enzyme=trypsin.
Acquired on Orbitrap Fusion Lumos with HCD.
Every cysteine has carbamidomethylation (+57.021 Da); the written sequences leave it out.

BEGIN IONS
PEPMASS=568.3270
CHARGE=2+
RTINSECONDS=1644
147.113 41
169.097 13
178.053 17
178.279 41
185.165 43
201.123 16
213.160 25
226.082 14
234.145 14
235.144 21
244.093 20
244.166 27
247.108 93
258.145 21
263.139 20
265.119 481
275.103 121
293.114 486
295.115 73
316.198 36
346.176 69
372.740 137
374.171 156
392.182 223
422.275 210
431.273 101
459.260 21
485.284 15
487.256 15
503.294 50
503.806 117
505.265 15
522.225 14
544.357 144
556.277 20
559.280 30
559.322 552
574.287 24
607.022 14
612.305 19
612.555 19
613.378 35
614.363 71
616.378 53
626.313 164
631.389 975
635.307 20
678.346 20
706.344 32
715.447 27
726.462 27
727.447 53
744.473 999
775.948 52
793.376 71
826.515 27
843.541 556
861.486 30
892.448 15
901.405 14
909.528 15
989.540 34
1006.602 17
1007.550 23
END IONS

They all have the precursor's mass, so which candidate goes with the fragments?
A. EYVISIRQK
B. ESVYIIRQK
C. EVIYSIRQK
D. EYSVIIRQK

Answer: A (EYVISIRQK). Totals of matched b and y ions: 16 for A, 7 for B, 10 for C and 10 for D.

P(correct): 99%
Peak labels:
147.113 y1
431.273 y3
544.357 y4
631.389 y5
316.198 y5++
744.473 y6
372.740 y6++
843.541 y7
422.275 y7++
1006.602 y8
503.806 y8++
293.114 b2
392.182 b3
505.265 b4
861.486 b7
989.540 b8
258.145 y2-NH3
613.378 y5-H2O
614.363 y5-NH3
726.462 y6-H2O
727.447 y6-NH3
826.515 y7-NH3
275.103 b2-H2O
374.171 b3-H2O
487.256 b4-H2O
574.287 b5-H2O
265.119 a2
559.322 precursor-H2O++
185.165 int. VI-CO
201.123 int. IS
213.160 int. VI
235.144 int. YV-CO
263.139 int. YV
485.284 int. SIRQ
Probably mixed in: ENVSALDMEK [z=2] - b2 244.093, y4 522.225, y5 635.307, y6 706.344, y7 793.376, y8 892.448